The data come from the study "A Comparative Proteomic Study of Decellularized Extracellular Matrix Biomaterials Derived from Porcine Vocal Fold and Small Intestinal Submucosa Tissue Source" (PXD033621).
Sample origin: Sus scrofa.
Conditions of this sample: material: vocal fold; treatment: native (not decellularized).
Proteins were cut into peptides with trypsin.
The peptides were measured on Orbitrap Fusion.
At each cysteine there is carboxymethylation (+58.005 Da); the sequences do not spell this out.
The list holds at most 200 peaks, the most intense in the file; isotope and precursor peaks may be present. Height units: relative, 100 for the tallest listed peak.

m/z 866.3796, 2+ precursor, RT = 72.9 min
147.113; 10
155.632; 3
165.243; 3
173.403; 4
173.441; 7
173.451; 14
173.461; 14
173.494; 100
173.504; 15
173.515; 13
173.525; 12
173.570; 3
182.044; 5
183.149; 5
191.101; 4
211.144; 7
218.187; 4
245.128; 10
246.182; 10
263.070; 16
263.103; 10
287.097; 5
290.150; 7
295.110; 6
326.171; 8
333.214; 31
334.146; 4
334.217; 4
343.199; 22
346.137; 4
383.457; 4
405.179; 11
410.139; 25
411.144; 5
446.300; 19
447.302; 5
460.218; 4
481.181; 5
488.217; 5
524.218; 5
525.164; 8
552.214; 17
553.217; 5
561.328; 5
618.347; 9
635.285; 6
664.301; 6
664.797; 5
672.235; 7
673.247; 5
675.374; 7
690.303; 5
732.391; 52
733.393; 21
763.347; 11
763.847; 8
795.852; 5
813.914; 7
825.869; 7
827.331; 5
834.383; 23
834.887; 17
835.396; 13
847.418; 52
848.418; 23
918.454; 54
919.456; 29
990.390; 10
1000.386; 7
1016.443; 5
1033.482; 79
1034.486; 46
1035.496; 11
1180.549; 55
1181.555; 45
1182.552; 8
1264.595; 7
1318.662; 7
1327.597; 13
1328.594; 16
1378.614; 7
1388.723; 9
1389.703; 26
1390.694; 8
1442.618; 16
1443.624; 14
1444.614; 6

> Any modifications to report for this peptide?
Modified: yes (oxidation on M5).

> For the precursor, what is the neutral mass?
The expression (m/z − 1.00728) × 2 evaluates to 1730.745 Da.

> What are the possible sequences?
AAFDM[Oxidation]FDADGGGDISVK (confidence 99%)

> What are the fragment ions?
m/z 1033.482: y11+
m/z 1180.549: y12+
m/z 918.454: y10+
m/z 732.391: y8+
m/z 847.418: y9+
m/z 1034.486: y11+ isotope
m/z 1181.555: y12+ isotope
m/z 333.214: y3+
m/z 919.456: y10+ isotope
m/z 410.139: internal FDM[Oxidation]
m/z 848.418: y9+ isotope
m/z 834.383: precursor-CH4SO++
m/z 733.393: y8+ isotope
m/z 446.300: y4+
m/z 834.887: precursor-CH4SO++ isotope
m/z 552.214: b5+
m/z 1328.594: y13+ isotope
m/z 1442.618: y14+
m/z 263.070: internal DM[Oxidation]
m/z 1443.624: y14+ isotope
m/z 1327.597: y13+
m/z 405.179: b4+
m/z 1035.496: y11+ 2nd isotope
m/z 147.113: y1+
m/z 246.182: y2+
m/z 263.103: internal FD
m/z 618.347: y6+
m/z 525.164: internal DM[Oxidation]FD
m/z 1182.552: y12+ 2nd isotope
m/z 1378.614: y14-CH4SO+
m/z 290.150: b3+
m/z 675.374: y7+
m/z 1000.386: b9+
m/z 635.285: b6-CH4SO+
m/z 295.110: internal M[Oxidation]F
m/z 664.301: y13++
m/z 1444.614: y14+ 2nd isotope
m/z 287.097: internal DGGG
m/z 664.797: y13++ isotope
m/z 524.218: a5+
m/z 561.328: y5+
m/z 411.144: internal FDM[Oxidation] isotope
m/z 1016.443: y11-NH3+
m/z 447.302: y4+ isotope
m/z 488.217: b5-CH4SO+
m/z 553.217: b5+ isotope
m/z 334.217: y3+ isotope